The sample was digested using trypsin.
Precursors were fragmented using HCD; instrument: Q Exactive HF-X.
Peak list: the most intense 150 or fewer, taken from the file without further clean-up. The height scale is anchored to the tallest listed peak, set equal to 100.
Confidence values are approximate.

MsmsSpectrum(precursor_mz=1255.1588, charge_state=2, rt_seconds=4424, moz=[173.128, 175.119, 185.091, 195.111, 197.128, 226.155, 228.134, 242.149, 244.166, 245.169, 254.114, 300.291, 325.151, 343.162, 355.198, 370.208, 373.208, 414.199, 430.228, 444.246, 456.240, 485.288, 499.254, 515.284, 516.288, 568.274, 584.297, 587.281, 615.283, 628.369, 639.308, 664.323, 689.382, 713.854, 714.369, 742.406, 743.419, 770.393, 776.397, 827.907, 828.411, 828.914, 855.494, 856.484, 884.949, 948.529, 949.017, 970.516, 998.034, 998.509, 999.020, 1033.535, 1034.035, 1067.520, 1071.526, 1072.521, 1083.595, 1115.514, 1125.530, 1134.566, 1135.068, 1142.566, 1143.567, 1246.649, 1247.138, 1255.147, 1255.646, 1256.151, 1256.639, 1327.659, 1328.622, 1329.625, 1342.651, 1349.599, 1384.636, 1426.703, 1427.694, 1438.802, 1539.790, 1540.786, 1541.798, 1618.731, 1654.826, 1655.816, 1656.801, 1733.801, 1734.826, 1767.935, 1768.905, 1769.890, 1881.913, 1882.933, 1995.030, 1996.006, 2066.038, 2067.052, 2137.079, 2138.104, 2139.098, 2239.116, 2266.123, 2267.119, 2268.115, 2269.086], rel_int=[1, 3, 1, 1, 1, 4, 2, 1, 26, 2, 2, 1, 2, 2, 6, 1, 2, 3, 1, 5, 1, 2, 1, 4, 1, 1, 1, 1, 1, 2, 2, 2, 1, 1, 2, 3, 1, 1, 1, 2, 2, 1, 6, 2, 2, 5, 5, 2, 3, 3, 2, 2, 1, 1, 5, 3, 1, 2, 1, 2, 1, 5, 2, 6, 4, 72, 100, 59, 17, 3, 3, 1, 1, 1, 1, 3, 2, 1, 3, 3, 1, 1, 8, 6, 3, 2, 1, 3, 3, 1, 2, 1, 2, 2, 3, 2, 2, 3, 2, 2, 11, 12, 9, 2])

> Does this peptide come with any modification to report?
No.

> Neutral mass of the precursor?
2508.303 Da, i.e. (m/z − 1.00728) × 2.

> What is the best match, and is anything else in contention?
AAVAGEDGRMIAGQVLDINLAAEPK
Posterior probability: 99%

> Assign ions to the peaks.
244.166 (y2), 2267.119 (b23 iso1), 2266.123 (b23), 2268.115 (b23 iso2), 1654.826 (b17), 1655.816 (b17 iso1), 855.494 (y8), 1246.649 (prec-NH3 2+), 355.198 (y3-H2O), 444.246 (y4), 1071.526 (b11), 948.529 (y18 2+), 1142.566 (b12), 515.284 (y5), 226.155 (y2-H2O), 1539.790 (b16), 998.034 (b20 2+), 1426.703 (b15), 1072.521 (b11 iso1), 1327.659 (b14), 1767.935 (b18), 1540.786 (b16 iso1), 742.406 (y7), 2066.038 (b21), 828.411 (b17 2+ iso1), 827.907 (b17 2+), 2137.079 (b22), 343.162 (int(DIN)), 2067.052 (b21 iso1), 373.208 (y3), 1995.030 (b20), 245.169 (y2 iso1), 970.516 (y9), 664.323 (b14 2+), 1033.535 (b21 2+), 1881.913 (b19), 228.134 (int(QV)), 628.369 (y6), 1134.566 (y22 2+), 1143.567 (b12 iso1), 370.208 (b5), 713.854 (b15 2+), 242.149 (b3), 1125.530 (b12-NH3), 1135.068 (y22 2+ iso1), 1034.035 (b21 2+ iso1), 1083.595 (y10), 1438.802 (y14), 1541.798 (b16 iso2), 828.914 (b17 2+ iso2), 770.393 (b16 2+), 499.254 (b6), 516.288 (y5 iso1)

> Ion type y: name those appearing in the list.
y2, y3, y4, y5, y6, y7, y8, y9, y10, y14, y18 and y22.

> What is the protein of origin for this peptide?
Heterogeneous nuclear ribonucleoproteins C1/C2 (Hnrnpc, Q9Z204), residues 65 to 89.

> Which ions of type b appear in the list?
b3, b5, b6, b11, b12, b14, b15, b16, b17, b18, b19, b20, b21, b22 and b23.